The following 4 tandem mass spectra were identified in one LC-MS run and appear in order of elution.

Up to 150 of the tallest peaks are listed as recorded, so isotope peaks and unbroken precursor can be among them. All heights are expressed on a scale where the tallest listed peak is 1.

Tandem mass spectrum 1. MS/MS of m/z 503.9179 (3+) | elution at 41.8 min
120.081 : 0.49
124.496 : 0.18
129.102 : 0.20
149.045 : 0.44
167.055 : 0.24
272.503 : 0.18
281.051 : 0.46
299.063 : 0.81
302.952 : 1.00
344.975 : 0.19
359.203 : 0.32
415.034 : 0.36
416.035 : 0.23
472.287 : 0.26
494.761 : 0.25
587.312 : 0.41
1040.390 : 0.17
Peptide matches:
  KKMGSDEFDISPR (confidence 90%)
Explained intensity: 27%
Cleavages seen: 4 of 12
Measured neutral mass: 1508.732 Da
Annotated peaks:
| m/z | ion |
|---|---|
| 120.081 | Imm-F |
| 129.102 | b2++ |
| 359.203 | y3+ |
| 472.287 | y4+ |
| 587.312 | y5+ |

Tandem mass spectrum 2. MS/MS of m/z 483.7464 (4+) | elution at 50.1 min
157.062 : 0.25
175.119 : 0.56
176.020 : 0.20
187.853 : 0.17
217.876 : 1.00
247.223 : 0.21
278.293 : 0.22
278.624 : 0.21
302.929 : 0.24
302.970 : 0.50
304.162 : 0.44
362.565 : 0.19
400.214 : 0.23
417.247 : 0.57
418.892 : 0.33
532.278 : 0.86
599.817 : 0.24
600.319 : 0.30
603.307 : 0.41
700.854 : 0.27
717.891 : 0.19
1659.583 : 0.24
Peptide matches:
  SDIKLFKHNDMADLER (confidence 90%)
Explained intensity: 49%
Cleavages seen: 6 of 15
Measured neutral mass: 1930.956 Da
Annotated peaks:
| m/z | ion |
|---|---|
| 175.119 | y1+ |
| 304.162 | y2+ |
| 400.214 | b10+++ |
| 417.247 | y3+ |
| 532.278 | y4+ |
| 599.817 | b10++ |
| 600.319 | b10++ isotope |
| 603.307 | y5+ |
| 700.854 | b12++ |

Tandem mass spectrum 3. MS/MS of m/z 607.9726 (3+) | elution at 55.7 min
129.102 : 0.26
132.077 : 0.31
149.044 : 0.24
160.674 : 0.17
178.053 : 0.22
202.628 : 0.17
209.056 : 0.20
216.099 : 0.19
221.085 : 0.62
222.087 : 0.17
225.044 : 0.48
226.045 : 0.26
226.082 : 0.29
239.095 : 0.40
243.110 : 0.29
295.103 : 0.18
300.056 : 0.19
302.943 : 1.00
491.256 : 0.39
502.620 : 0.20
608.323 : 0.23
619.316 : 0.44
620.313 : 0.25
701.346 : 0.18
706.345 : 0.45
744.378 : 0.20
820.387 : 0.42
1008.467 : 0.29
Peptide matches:
  NQPTLFISTNSGASAASR (confidence 90%)
Explained intensity: 32%
Cleavages seen: 6 of 17
Measured neutral mass: 1820.896 Da
Annotated peaks:
| m/z | ion |
|---|---|
| 216.099 | int SGA |
| 226.082 | b2-NH3+ |
| 243.110 | b2+ |
| 491.256 | y5+ |
| 619.316 | y7+ |
| 706.345 | y8+ |
| 820.387 | y9+ |
| 1008.467 | y11+ |

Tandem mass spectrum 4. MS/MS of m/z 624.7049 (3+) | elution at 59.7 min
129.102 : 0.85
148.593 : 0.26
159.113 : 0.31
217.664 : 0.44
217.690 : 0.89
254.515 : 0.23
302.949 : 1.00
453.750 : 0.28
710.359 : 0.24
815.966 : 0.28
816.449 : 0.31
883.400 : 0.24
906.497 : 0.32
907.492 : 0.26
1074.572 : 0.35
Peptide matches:
  KLFLAPKPAPVLESSFK (confidence 90%)
Explained intensity: 41%
Cleavages seen: 4 of 16
Measured neutral mass: 1871.093 Da
Annotated peaks:
| m/z | ion |
|---|---|
| 129.102 | y1-H2O+ |
| 453.750 | y8++ |
| 710.359 | y6+ |
| 815.966 | y15++ |
| 906.497 | y8+ |
| 907.492 | y8+ isotope |
| 1074.572 | y10+ |

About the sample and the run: Species sampled: Homo sapiens. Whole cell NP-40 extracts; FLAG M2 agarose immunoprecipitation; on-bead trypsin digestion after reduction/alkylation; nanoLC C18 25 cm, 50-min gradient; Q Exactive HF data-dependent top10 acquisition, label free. Sample details: strain: HEK293; material: cells; extract: FLAG immunoprecipitation. The enzyme used for digestion was trypsin. Peptides were fragmented with HCD and the spectra were recorded on Q Exactive HF.